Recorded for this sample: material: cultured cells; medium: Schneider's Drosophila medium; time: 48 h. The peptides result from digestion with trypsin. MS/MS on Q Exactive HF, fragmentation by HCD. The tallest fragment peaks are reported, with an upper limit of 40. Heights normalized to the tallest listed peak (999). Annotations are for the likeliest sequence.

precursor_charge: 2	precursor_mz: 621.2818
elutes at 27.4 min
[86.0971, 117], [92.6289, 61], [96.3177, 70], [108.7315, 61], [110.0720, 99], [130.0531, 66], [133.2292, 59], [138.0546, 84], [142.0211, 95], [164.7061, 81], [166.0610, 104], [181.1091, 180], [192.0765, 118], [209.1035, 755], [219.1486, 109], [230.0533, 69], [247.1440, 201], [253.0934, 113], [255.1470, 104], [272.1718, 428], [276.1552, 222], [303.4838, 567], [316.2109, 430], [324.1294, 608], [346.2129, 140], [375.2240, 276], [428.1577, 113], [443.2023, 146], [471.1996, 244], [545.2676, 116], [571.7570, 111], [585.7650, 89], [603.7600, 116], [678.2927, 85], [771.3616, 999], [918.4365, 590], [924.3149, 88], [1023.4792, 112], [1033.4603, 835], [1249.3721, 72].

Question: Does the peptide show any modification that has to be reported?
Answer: No reportable modification.

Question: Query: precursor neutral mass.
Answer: Evaluating 2 × (m/z − 1.00728) gives 1240.549 Da.

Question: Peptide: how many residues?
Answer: The peptide has 11 residues.

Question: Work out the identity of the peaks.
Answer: y7 771.3616, y9 1033.4603, b2 209.1035, b3 324.1294, y8 918.4365, y2 272.1718, b4 471.1996, a2 181.1091, a4 443.2023, y5 545.2676, int HD 253.0934, y2-NH3 255.1470, imm H 110.0720, y10^2 585.7650

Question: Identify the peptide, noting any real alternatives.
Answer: AHDFPEGSEPR
Confidence in the match: 0.99
Not ruled out: none in contention

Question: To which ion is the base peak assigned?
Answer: You are looking at y7 at m/z 771.3616, which corresponds to the last 7 residues (PEGSEPR), charge 1+.

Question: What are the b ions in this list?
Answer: b2, b3 and b4.

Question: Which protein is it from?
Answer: Ubiquitin thioesterase otubain-like (CG4968, Q9VL00), residues 236 to 246.